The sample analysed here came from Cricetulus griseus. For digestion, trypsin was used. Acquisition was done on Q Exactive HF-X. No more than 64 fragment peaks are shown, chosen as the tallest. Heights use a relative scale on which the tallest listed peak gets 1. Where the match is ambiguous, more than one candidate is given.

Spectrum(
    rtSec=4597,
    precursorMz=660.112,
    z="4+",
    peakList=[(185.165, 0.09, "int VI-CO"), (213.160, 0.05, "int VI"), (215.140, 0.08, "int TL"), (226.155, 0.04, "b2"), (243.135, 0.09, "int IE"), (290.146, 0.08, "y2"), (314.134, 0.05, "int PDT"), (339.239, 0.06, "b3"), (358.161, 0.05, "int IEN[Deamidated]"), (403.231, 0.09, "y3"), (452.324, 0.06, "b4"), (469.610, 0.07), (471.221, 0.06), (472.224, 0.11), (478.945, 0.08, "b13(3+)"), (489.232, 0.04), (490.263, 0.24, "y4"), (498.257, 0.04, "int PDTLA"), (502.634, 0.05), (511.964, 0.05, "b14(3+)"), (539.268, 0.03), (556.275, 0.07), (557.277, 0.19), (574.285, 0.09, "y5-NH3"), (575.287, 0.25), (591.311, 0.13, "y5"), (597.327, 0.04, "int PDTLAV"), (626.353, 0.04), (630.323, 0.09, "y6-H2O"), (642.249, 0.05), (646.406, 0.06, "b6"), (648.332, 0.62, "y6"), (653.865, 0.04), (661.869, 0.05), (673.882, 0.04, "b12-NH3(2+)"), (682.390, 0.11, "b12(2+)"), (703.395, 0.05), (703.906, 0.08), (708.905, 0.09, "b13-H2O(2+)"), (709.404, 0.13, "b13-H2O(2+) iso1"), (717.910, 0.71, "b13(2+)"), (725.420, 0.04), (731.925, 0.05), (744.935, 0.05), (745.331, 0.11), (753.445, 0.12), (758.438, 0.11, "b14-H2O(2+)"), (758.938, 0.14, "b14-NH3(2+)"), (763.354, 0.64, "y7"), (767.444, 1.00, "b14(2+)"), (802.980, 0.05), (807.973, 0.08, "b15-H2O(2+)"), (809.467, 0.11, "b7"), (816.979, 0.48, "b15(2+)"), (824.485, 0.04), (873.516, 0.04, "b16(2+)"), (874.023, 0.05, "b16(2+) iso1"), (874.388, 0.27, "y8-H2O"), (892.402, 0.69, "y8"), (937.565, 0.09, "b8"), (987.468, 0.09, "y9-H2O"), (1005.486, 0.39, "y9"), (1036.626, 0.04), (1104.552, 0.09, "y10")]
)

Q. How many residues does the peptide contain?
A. Its length is 24 residues.

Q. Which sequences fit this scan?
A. KPILGHYKPDTLAVVIEN[Deamidated]GTSIDR
Confidence in the match: high

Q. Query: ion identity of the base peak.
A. m/z 767.444 represents b14(2+), namely the first 14 residues (KPILGHYKPDTLAV), charge 2+.

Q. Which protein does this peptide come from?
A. Protein FAM234A (Fam234a, G3HBS0), residues 372 to 395.